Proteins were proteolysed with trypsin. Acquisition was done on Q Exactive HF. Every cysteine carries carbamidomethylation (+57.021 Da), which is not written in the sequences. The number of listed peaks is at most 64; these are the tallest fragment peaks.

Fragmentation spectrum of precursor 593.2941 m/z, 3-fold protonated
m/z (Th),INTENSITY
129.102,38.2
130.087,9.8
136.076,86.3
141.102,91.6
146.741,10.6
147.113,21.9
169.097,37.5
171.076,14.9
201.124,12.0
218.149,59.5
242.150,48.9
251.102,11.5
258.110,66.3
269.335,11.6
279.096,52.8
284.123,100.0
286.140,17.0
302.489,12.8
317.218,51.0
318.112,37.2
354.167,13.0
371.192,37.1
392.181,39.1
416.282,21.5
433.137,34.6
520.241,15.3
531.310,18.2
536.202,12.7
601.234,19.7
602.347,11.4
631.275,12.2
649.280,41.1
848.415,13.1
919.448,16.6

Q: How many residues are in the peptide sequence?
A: A total of 16 residues.

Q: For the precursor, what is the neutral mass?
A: 1776.860 Da, which is the difference m/z − 1.00728 multiplied by 3.

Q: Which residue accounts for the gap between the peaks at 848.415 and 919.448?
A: Gap of 71.033 observed, consistent with residue mass 71.037 for alanine (A).

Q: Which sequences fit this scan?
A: YDIQEIPADMADVVAK
Conf.: very high, 99%
Competing matches: none close

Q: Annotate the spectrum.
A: 147.113 is y1; 218.149 is y2; 317.218 is y3; 416.282 is y4; 531.310 is y5; 602.347 is y6; 848.415 is y8; 919.448 is y9; 279.096 is b2; 392.181 is b3; 520.241 is b4; 649.280 is b5; 129.102 is y1-H2O; 130.087 is y1-NH3; 201.124 is y2-NH3; 631.275 is b5-H2O; 251.102 is a2; 141.102 is int PA-CO; 169.097 is int PA; 242.150 is int IQ; 258.110 is int QE; 284.123 is int PAD; 286.140 is int ADV; 318.112 is int ADM; 371.192 is int IQE; 433.137 is int DMAD; 136.076 is Imm-Y

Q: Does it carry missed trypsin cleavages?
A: Missed cleavages: none.

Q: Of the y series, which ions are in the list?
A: y1, y2, y3, y4, y5, y6, y8 and y9.

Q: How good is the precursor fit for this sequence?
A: Error in ppm: 0.0 (calculated m/z 593.2941).

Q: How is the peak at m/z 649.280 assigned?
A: m/z 649.280 is assigned as b5, that is, the first 5 residues (YDIQE), charge 1+.